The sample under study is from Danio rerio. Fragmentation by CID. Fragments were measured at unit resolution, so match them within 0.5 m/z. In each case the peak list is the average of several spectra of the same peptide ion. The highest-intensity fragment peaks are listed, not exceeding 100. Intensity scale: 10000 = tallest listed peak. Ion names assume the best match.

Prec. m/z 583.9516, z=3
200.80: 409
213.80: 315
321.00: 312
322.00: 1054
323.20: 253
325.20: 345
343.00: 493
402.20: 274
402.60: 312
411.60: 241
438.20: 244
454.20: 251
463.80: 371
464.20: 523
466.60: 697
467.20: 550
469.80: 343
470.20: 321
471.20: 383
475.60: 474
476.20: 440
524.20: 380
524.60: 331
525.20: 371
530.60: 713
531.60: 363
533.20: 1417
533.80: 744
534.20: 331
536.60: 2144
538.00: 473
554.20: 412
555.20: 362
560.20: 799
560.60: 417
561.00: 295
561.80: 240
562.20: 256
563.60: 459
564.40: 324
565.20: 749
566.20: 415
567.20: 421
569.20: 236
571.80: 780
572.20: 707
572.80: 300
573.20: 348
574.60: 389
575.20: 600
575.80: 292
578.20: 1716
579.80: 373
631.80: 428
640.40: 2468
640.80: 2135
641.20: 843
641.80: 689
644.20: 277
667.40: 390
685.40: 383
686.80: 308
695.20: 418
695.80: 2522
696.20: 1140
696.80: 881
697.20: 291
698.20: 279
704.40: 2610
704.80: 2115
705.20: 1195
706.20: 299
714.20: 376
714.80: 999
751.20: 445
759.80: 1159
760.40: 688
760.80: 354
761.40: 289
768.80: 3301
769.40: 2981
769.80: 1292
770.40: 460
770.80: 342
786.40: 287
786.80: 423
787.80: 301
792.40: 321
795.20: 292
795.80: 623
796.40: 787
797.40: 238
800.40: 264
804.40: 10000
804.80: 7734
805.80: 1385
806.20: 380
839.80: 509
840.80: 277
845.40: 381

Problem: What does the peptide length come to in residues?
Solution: 15 residues long.

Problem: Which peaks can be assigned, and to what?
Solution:
322.00 y2 +FR
565.20 y4 +NE
533.20 y8^2+
640.40 y10^2+ +LT
704.40 y11^2+ +Q
768.80 y12^2+ +E
804.40 y13^2+ +A
536.60 y13^3+
471.20 b5
685.40 b7 +LT
800.40 b8 +D
714.80 b13^2+
578.20 prec-H2O^3+

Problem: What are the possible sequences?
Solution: AAAEQLTDEQKNEFR
Certainty: 0.99